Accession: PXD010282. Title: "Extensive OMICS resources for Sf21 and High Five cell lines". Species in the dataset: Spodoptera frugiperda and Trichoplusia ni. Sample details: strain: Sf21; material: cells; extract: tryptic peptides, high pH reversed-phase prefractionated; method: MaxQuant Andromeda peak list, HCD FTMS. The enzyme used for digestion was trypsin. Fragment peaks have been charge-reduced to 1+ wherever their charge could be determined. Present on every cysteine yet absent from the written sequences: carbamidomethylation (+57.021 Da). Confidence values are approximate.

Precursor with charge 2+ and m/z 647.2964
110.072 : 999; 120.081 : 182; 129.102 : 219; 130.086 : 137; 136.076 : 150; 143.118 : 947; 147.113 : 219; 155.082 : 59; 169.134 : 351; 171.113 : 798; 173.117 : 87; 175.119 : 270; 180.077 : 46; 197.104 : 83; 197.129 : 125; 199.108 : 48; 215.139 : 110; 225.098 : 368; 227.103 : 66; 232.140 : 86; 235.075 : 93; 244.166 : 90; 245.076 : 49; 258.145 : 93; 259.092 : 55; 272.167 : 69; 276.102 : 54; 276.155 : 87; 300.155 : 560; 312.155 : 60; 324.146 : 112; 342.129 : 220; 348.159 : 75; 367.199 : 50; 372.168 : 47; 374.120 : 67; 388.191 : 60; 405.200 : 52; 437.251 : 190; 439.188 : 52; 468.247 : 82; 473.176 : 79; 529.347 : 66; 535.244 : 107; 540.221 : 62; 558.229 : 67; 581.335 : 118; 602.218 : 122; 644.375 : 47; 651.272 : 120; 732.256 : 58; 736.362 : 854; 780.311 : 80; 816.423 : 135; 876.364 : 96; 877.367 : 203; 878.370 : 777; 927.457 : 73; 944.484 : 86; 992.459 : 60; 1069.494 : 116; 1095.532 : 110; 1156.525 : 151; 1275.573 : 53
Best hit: HSFADPSDYVR 99%
Modifications: none; Molecular formula: C57H80N16O19; Monoisotopic mass: 1292.5786 Da; Matched intensity: 32%; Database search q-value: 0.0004; Precursor neutral mass: 1292.578 Da; Residues the ladder does not order: A4-D5, P6-D8, Y9-V10
Ions assigned: 110.072 [H immonium]; 736.362 [y6]; 225.098 [b2]; 175.119 [y1]; 437.251 [y3]; 120.081 [F immonium]; 1156.525 [y10]; 136.076 [Y immonium]; 1069.494 [y9]; 197.104 [a2]; 558.229 [b5]; 540.221 [b5-18]; 372.168 [b3]